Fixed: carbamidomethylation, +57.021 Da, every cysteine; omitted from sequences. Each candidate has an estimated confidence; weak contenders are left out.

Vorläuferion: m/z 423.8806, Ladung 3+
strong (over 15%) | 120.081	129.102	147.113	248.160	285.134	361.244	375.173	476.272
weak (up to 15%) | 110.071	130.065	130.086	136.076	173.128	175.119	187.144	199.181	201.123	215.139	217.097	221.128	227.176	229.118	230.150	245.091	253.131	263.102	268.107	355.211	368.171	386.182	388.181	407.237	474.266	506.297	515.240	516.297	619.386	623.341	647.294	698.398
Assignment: FHTFNFDITK [0.99]
Modified residues: none; Elemental formula: C61H84N14O16; Monoisotopic mass: 1268.6190 Da; Precursor mass error: +0.8 ppm; Backbone bonds with an ion: 7 of 9; Taxon: Psylliodes chrysocephalus; Precursor neutral mass: 1268.620 Da
Matched peaks:
  120.081 immonium F
  248.160 y2
  285.134 b2
  147.113 y1
  476.272 y4
  129.102 y1-H2O
  361.244 y3
  386.182 b3
  130.086 y1-NH3
  201.123 internal DI-CO
  230.150 y2-H2O
  647.294 b5
  623.341 y5
  368.171 b3-H2O
  229.118 internal DI
  110.071 immonium H
  515.240 b4-H2O
  263.102 internal FD
  187.144 internal IT-CO
  215.139 internal IT

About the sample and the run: The analysed material came from Psylliodes chrysocephalus. Enzyme: trypsin. The measurements used Q Exactive as the mass spectrometer and HCD for fragmentation.